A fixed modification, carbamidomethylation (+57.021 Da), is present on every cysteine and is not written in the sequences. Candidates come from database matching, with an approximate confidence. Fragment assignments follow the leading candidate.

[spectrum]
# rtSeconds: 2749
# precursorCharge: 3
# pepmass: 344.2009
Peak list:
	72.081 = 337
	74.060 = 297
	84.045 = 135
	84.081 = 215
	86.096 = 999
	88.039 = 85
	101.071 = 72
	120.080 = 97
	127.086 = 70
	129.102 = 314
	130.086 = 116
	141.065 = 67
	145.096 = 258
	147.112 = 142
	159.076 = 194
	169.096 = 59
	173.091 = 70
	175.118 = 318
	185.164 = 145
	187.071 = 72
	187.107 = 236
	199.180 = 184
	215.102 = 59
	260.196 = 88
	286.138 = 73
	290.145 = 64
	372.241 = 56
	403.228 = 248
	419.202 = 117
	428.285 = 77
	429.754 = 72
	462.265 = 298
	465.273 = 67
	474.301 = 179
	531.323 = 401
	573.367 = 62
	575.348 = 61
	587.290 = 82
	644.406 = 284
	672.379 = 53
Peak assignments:
175.118	y1 +R
290.145	y2 +D
403.228	y3 +L
531.323	y4 +K
644.406	y5 +I
372.241	y6++ +V
429.754	y7++ +D
465.273	y8++ +A
173.091	b2 +TA
74.060	a1
145.096	a2
159.076	internal-AD-CO
187.071	internal-AD
187.107	internal-DV-CO
215.102	internal-DV
286.138	internal-ADV
72.081	V immonium
84.081	K-NH3 immonium
86.096	L/I immonium
88.039	D immonium
Candidate sequences:
  TADVIKLDR	0.99
Explained intensity: 65%; Measured neutral mass: 1029.581 Da; Residues whose order the peaks leave open: none

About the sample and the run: Species of origin: Mytilus edulis. Sample details: material: digestive gland mitochondria; extract: phosphoprotein enrichment; treatment: hypoxia-reoxygenation (10 min anoxia, 15 min reoxygenation). Proteolytic enzyme: trypsin. Acquisition instrument: Q Exactive.